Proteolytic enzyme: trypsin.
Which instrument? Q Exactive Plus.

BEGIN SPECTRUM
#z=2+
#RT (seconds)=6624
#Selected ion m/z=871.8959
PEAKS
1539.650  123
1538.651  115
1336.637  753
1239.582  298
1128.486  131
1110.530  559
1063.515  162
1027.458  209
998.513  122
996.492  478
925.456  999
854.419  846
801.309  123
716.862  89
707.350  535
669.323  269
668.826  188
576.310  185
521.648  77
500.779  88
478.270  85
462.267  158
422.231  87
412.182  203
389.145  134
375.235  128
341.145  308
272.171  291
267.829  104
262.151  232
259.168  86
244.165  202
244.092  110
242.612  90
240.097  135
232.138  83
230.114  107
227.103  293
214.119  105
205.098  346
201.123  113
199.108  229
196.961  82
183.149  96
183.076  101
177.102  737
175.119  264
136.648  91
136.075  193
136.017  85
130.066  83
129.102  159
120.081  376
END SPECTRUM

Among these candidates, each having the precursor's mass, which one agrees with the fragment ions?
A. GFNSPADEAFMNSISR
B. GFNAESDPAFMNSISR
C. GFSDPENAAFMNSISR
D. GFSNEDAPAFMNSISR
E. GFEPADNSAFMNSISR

Choice C (GFSDPENAAFMNSISR). Ion matches (b and y): 10 for A, 9 for B, 14 for C, 10 for D and 9 for E.

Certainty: near certain
Identified fragments: 120.081 F immonium; 175.119 y1+; 177.102 a2+; 199.108 internal-PE-CO; 201.123 internal-SI; 205.098 b2+; 227.103 internal-PE; 244.092 internal-EN; 262.151 y2+; 341.145 internal-PEN; 375.235 y3+; 389.145 b4-H2O+; 412.182 internal-PENA; 462.267 y4+; 576.310 y5+; 668.826 y12++; 669.323 y12++ isotope; 707.350 y6+; 801.309 b8-NH3+; 854.419 y7+; 925.456 y8+; 996.492 y9+; 1110.530 y10+; 1239.582 y11+; 1336.637 y12+